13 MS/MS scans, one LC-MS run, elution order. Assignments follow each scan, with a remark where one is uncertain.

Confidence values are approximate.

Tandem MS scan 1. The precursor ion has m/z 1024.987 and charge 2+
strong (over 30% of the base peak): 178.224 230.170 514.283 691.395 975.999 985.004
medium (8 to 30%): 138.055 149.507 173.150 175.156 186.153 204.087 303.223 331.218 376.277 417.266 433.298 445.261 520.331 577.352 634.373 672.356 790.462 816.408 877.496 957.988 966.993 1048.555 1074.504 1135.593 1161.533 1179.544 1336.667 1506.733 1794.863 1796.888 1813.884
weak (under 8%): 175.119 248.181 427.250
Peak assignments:
whole tag 230.170
precursor-98^2+ 975.999
y6 691.395
b3-98 514.283
b2 445.261
y2 433.298
y8 877.496
b1 331.218
y4 577.352
y14 1336.667
y5 634.373
y1 376.277
y11 1135.593
y7 790.462
b10-98 1074.504
y10 1048.555
y16-98 1506.733
a2 417.266
a1 303.223
b11-98 1161.533
y3 520.331
b7-98 816.408
b5-98 672.356
b2-18 427.250
Proposed peptide: (+229.16)-TNS(+79.97)TGGSSGNSVGGGSGK(+229.16)
Probability correct: 95%
Alternative assignments: nothing close

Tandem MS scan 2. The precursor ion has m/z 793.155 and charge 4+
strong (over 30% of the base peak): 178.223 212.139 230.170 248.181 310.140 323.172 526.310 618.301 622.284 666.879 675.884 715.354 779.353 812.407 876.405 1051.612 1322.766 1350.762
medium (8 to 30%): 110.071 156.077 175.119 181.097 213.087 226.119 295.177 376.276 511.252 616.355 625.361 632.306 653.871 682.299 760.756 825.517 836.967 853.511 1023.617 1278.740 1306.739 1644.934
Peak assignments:
whole tag 230.170
int. PPD 310.140
y8-64 812.407
int. PPQ 323.172
b11-18^2+ 666.879
y8 876.405
y7-64 715.354
a11 1322.766
b11^2+ 675.884
int. PPDPSQ 622.284
y6-64 618.301
b8 1051.612
b11 1350.762
y7 779.353
b8^2+ 526.310
y6 682.299
a8 1023.617
b6 853.511
b10^2+ 625.361
b14^2+ 836.967
int. PPQPPD 632.306
imm(H) 110.071
y1 156.077
b10-18^2+ 616.355
a6 825.517
Proposed peptide: (+229.16)-RPTTPAPTPTTPPQPPDPSQPPPGPM(+15.99)QH
Probability correct: 90%
Alternative assignments: nothing close

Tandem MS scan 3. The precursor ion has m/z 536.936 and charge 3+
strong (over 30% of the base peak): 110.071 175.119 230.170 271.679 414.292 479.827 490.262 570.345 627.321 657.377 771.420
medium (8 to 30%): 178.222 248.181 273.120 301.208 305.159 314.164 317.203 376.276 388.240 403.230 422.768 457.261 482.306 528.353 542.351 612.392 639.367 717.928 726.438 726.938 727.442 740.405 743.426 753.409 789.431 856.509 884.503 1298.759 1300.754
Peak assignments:
y4 490.262
y5 627.321
whole tag 230.170
b6-98 771.420
y1 175.119
imm(H) 110.071
b4-98 570.345
b5-98 657.377
b3-98 457.261
y5^2+ 314.164
b2 388.240
b7-98 884.503
y6 740.405
y3 403.230
y5-18^2+ 305.159
b1 317.203
y2-17 273.120
Proposed peptide: (+229.16)-SAS(+79.97)LSNLHSLDR
Probability correct: 90%
Alternative assignments: (+229.16)-SASLS(+79.97)NLHSLDR (confidence 5%)
The peaks do not settle the modification site.

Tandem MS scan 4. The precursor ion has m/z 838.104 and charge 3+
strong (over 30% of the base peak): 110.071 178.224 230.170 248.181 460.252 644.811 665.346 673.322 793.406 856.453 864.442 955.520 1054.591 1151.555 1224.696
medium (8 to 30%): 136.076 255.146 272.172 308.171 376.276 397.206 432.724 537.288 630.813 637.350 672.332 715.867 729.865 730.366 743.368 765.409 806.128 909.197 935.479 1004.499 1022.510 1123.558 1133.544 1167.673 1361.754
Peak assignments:
b11^2+ 673.322
y4 460.252
imm(H) 110.071
whole tag 230.170
b9 1151.555
y9 955.520
y12 1224.696
y10 1054.591
b4 665.346
b6 864.442
b10^2+ 644.811
b5 793.406
y8 856.453
y7 743.368
b3 537.288
b8 1022.510
b12^2+ M+1 730.366
y2-17 255.146
int. IAPD 397.206
b12^2+ 729.865
b7 935.479
y11 1167.673
y6 672.332
a9 1123.558
b9-18 1133.544
y2 272.172
b8-18 1004.499
y13 1361.754
int. HGL 308.171
a4 637.350
imm(Y) 136.076
a5 765.409
Proposed peptide: (+229.16)-SGYQQAASEHGLVVIAPDTSPR
Probability correct: 99%
Alternative assignments: nothing close

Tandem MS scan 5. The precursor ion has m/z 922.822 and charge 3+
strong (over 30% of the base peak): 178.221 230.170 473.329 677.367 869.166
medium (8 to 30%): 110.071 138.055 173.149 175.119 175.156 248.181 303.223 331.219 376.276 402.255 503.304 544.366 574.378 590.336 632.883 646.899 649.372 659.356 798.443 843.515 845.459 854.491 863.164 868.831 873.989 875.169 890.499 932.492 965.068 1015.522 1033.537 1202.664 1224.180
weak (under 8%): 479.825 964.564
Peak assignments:
whole tag 230.170
y2 473.329
b5 677.367
y1 376.276
y6 843.515
b1 331.219
b2 402.255
b4 590.336
b9 1033.537
b7 845.459
a5 649.372
b5-18 659.356
b8 932.492
a1 303.223
b3 503.304
b9-18 1015.522
y3 574.378
Proposed peptide: (+229.16)-TATSSPASTPLS(+79.97)PM(+15.99)RLPATTPK(+229.16)
Probability correct: 95%
Alternative assignments: nothing close

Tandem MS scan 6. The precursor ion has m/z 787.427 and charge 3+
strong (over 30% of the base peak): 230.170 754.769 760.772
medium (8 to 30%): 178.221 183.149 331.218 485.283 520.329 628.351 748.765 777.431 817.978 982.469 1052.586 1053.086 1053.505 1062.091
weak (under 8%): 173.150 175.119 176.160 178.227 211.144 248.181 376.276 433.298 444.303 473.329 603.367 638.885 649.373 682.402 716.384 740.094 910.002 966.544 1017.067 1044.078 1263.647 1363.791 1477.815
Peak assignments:
precursor-98^3+ 754.769
whole tag 230.170
y12^2+ 817.978
b4-98 628.351
b1 331.218
y5 777.431
y3 520.329
y15-98^2+ 966.544
y9^2+ 682.402
y4 649.373
y14-98^2+ 910.002
y1 376.276
y7^2+ 603.367
b2 444.303
y8^2+ 638.885
y9 1363.791
y2 433.298
Proposed peptide: (+229.16)-TIS(+79.97)DGTISAAK(+229.16)QESGK(+229.16)
Probability correct: 95%
Alternative assignments: nothing close

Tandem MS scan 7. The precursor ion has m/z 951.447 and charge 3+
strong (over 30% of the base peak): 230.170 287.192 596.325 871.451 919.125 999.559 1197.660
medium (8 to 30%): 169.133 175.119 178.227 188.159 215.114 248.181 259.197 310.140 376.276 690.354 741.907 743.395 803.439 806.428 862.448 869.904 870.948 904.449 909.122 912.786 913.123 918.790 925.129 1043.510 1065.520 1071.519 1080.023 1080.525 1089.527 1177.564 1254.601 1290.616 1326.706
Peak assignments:
whole tag 230.170
b4 596.325
y13 1197.660
b1 287.192
y11 999.559
y17^2+ M+1 871.451
y9 803.439
y21-98^2+ M+1 1080.525
y1 175.119
y8 690.354
y17^2+ 870.948
y14 1326.706
y16^2+ 806.428
b5 743.395
y15^2+ 741.907
a1 259.197
y21-98^2+ 1080.023
int. PPD 310.140
precursor-98^3+ 918.790
y2-17 215.114
b24-98^2+ 1290.616
Proposed peptide: (+229.16)-GPPDFS(+79.97)SDEEREPTPVLGSGASVGR
Probability correct: 55%
Alternative assignments: (+229.16)-GPPDFSS(+79.97)DEEREPTPVLGSGASVGR (confidence 40%)
The peaks do not settle the modification site.

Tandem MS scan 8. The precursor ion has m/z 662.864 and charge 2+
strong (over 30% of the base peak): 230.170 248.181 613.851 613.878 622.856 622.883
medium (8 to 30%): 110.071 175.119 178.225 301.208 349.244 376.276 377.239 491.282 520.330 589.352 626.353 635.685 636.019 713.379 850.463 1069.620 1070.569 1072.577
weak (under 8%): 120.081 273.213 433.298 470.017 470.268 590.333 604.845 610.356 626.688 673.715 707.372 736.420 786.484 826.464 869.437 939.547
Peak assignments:
whole tag 230.170
precursor-98^2+ 613.878
y1 175.119
b6-98 713.379
b1 301.208
b8-98 939.547
a1 273.213
y7 786.484
b7-98 826.464
Proposed peptide: (+229.16)-AAS(+79.97)SANLLLR
Probability correct: 95%
Alternative assignments: nothing close

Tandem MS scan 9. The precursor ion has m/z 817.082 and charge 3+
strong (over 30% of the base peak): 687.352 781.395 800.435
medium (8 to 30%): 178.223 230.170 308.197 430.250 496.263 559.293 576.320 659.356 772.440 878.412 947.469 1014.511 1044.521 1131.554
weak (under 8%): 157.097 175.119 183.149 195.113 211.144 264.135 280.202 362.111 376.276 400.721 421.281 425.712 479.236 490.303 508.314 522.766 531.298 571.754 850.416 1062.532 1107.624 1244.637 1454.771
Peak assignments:
b4 687.352
b5 800.435
y7 781.395
y9-98 947.469
b3 559.293
y4 496.263
a5 772.440
a4 659.356
int. LPP 308.197
whole tag 230.170
y10-98 1044.521
y11-98 1131.554
b2 430.250
int. PPS(+79.97) 362.111
y8-98 850.416
int. LP-28 183.149
int. PPLLS 508.314
int. LPPL 421.281
y10^2+ 571.754
int. LP 211.144
y12-98 1244.637
y1 175.119
a3 531.298
y10-98^2+ 522.766
y8-98^2+ 425.712
int. PP 195.113
y4-17 479.236
y14-98 1454.771
b8 1107.624
Proposed peptide: (+229.16)-AEEQLPPLLSPPS(+79.97)PSTPHSR
Probability correct: 98%
Alternative assignments: nothing close

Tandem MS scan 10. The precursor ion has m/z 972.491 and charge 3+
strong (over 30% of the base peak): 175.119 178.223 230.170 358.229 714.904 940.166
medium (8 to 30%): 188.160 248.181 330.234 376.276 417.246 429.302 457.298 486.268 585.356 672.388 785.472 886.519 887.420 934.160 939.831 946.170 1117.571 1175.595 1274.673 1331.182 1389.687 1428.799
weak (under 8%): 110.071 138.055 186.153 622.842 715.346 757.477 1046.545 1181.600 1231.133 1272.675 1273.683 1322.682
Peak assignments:
whole tag 230.170
b1 358.229
y11-98^2+ 714.904
y1 175.119
b3 585.356
b4 672.388
b2 457.298
y8-98 887.420
a1 330.234
b5 785.472
precursor-98^3+ 939.831
b10 1389.687
b8 1175.595
y4-98 486.268
b6 886.519
y11-98 1428.799
y3 417.246
a2 429.302
b7 1046.545
y9-98^2+ 622.842
a5 757.477
Proposed peptide: (+229.16)-QVQSLTC(+57.02)EVDALK(+229.16)GTNES(+79.97)LER
Probability correct: 95%
Alternative assignments: nothing close

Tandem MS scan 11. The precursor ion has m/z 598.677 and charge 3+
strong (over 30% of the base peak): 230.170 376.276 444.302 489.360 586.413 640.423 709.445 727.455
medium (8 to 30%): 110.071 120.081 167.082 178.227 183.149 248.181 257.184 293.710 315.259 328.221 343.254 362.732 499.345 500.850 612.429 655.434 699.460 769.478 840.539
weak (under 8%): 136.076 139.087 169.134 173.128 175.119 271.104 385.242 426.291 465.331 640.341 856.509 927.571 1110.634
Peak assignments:
y1 376.276
b2 444.302
b5 727.455
y3 586.413
whole tag 230.170
b4 640.423
b5-18 709.445
y2 489.360
b1 343.254
y3^2+ 293.710
y4-98^2+ 328.221
a4 612.429
y4-98 655.434
b6 840.539
y5-98 769.478
a1 315.259
a5 699.460
y5-98^2+ 385.242
y6-98 856.509
b7 927.571
b2-18 426.291
b9-98 1110.634
Proposed peptide: (+229.16)-LTPVSLSNS(+79.97)PIK(+229.16)
Probability correct: 99%
Alternative assignments: nothing close

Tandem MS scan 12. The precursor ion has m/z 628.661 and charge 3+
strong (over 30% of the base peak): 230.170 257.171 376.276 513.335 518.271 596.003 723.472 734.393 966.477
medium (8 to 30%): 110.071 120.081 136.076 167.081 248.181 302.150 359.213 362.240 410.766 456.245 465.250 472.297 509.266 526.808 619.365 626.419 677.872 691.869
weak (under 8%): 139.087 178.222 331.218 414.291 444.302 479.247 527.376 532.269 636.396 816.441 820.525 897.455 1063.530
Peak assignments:
b4 734.393
y4 723.472
y2 513.335
y1 376.276
whole tag 230.170
b6-98 966.477
precursor-98^3+ 596.003
y2^2+ 257.171
b3 619.365
y3 626.419
b2 472.297
y5^2+ 410.766
b1 359.213
imm(Y) 136.076
imm(H) 110.071
y4^2+ 362.240
y7-98^2+ 526.808
imm(F) 120.081
b7-98 1063.530
a2 444.302
a1 331.218
b5 897.455
y5 820.525
Proposed peptide: (+229.16)-ELFDYS(+79.97)PPLHK(+229.16)
Probability correct: 99%
Alternative assignments: nothing close

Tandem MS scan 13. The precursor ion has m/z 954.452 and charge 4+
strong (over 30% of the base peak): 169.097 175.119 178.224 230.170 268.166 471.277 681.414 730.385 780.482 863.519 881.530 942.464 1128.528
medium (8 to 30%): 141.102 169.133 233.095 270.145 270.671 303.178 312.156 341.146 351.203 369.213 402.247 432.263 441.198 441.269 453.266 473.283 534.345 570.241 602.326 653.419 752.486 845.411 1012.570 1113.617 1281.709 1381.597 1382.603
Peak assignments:
y8 942.464
b5 681.414
int. PA 169.097
b6 780.482
int. PAV 268.166
y6 730.385
b7 881.530
whole tag 230.170
b3 471.277
b7-18 863.519
y10 1128.528
y1 175.119
b9 1113.617
b8 1012.570
int. PA-28 141.102
int. TPAV 369.213
y4 473.283
int. PVD 312.156
y2 303.178
y5 602.326
b3-18 453.266
int. TPA 270.145
b11 1281.709
a5 653.419
int. PVDEE 570.241
a6 752.486
int. TM 233.095
y3 402.247
y7 845.411
int. PDQ 341.146
int. PVDE 441.198
Proposed peptide: (+229.16)-GPSPLVTMTPAVPAVT(+79.97)PVDEESSDGEPDQEAVQR
Probability correct: 45%
Alternative assignments: (+229.16)-GPSPLVTMTPAVPAVTPVDEESS(+79.97)DGEPDQEAVQR (confidence 20%); (+229.16)-GPSPLVTMTPAVPAVTPVDEES(+79.97)SDGEPDQEAVQR (confidence 20%)
The peaks do not settle the modification site.

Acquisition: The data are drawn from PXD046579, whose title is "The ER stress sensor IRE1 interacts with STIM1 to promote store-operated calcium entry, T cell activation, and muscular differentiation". Species of origin: Mus musculus. Recorded for this sample: strain: mouse embryonic fibroblasts; material: cells; medium: 25 mM glucose medium; extract: Fe-NTA phosphopeptide enrichment; mixed genotypes: IRE1 knockout and IRE1 knockout with IRE1-HA re-expression. The proteins underwent trypsin digestion. Mass spectrometer Orbitrap Fusion Lumos, fragmentation HCD.